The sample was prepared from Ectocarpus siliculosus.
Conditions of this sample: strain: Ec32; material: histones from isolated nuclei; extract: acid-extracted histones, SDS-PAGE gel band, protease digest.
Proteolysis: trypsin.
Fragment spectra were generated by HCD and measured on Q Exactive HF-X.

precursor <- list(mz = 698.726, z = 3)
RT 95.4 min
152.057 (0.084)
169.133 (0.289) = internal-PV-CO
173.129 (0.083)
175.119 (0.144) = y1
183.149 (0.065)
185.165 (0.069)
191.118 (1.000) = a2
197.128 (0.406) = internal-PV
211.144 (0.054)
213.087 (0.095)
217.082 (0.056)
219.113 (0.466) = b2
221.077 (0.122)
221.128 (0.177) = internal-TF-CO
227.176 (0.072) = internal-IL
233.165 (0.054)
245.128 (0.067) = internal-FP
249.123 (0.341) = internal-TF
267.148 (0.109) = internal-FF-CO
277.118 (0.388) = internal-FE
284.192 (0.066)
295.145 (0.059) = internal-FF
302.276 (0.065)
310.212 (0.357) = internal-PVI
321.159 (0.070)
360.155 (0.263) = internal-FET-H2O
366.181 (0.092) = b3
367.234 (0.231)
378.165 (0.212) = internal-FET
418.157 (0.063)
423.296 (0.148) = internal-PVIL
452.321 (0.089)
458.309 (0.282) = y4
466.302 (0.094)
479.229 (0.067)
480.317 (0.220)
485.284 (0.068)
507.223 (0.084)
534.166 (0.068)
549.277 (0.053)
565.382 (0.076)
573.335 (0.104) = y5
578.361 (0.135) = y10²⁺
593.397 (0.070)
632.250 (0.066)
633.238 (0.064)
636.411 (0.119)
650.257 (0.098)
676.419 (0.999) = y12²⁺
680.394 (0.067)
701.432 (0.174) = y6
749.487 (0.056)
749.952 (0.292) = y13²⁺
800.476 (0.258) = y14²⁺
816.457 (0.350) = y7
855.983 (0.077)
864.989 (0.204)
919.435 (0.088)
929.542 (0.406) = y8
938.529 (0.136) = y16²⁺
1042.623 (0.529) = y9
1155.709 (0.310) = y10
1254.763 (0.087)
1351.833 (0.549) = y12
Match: AFFETFPVILIDKDGIIR
How sure: secure
Mods: none
Calculated monoisotopic mass: 2093.1561 Da
Explained intensity: 75%
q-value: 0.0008
Organism: Ectocarpus siliculosus
Measured neutral mass: 2093.156 Da
Order not shown by the fragments: A1-F2, P7-V8, G15-I17